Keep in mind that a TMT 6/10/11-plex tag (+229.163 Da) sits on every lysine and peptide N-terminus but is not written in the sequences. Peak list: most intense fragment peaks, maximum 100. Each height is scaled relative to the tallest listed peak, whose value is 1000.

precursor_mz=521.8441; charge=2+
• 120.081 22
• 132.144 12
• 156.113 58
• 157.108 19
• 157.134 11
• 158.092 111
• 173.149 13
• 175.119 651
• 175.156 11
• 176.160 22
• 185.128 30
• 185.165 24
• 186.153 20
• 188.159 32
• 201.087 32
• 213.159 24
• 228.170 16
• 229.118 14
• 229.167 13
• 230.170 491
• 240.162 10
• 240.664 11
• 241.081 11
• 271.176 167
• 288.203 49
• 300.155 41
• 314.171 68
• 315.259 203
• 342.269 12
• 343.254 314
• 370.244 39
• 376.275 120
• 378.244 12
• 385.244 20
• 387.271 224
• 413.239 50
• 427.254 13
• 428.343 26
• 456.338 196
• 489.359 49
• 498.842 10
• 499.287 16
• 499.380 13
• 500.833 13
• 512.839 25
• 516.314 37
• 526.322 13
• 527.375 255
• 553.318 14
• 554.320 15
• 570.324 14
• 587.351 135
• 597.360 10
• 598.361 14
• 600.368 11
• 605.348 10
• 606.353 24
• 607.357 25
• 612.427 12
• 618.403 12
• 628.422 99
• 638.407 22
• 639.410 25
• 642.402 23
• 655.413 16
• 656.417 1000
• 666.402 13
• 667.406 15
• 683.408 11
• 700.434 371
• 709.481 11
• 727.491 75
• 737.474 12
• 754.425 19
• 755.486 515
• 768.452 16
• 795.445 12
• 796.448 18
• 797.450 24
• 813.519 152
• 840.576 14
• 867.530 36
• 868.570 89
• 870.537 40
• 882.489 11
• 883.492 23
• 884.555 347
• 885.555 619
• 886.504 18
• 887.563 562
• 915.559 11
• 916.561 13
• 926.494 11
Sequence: IIAEVLR, near certain, 99%
Mods: only the fixed ones
Calculated monoisotopic mass: 1041.6749 Da
Error: -1.2 ppm
Backbone bonds with an ion: 6 of 6
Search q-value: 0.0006
Protein match: Centrosome-associated zinc finger protein Cp190 (Cp190, Q24478)
Protein positions: 341-347
Taxon: Drosophila melanogaster
Order taken from the database: none
Identified fragments:
- 157.108: y1-H2O
- 157.134: IA-CO internal
- 158.092: y1-NH3
- 175.119: y1
- 185.128: IA internal
- 185.165: VL-CO internal
- 201.087: AE internal
- 213.159: VL internal
- 229.118: EV internal
- 230.170: cleaved tag
- 271.176: y2-NH3
- 288.203: y2
- 300.155: AEV internal
- 314.171: IAE internal
- 315.259: a1
- 343.254: b1
- 370.244: y3-NH3
- 387.271: y3
- 413.239: IAEV internal
- 428.343: a2
- 456.338: b2
- 499.287: y4-NH3
- 499.380: a3
- 512.839: p-H2O 2+
- 516.314: y4
- 527.375: b3
- 570.324: y5-NH3
- 587.351: y5
- 628.422: a4
- 638.407: b4-H2O
- 656.417: b4
- 683.408: y6-NH3
- 700.434: y6
- 727.491: a5
- 737.474: b5-H2O
- 755.486: b5
- 840.576: a6
- 868.570: b6

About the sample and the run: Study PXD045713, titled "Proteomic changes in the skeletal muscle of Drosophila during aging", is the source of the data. Material from Drosophila melanogaster was analysed. Digestion of the proteins employed trypsin. The mass spectrometer used was Orbitrap Fusion, with HCD as the fragmentation method.